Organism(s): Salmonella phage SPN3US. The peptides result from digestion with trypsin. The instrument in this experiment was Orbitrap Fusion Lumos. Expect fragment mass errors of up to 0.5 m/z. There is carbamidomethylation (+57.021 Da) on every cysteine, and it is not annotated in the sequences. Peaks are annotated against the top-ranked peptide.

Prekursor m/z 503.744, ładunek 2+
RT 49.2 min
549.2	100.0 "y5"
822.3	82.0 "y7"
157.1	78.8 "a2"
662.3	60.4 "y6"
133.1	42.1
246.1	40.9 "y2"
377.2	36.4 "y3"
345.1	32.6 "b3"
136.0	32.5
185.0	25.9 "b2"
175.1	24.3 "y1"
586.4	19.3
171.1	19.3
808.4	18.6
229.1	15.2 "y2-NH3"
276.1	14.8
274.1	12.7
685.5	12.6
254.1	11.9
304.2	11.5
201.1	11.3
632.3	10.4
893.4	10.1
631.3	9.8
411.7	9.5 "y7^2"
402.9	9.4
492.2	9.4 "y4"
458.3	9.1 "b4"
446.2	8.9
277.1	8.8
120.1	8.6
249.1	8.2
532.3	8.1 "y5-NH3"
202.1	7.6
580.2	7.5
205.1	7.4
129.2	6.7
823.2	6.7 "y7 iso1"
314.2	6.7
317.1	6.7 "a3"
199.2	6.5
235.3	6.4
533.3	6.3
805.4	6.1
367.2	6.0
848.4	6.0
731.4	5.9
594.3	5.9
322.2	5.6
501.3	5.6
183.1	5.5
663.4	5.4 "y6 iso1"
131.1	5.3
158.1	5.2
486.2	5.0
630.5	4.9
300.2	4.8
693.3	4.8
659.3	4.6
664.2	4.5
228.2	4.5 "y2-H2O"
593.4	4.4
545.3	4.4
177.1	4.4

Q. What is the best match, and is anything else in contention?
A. ALCLGDMAR, 0.99

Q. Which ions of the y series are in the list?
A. y1, y2, y3, y4, y5, y6 and y7.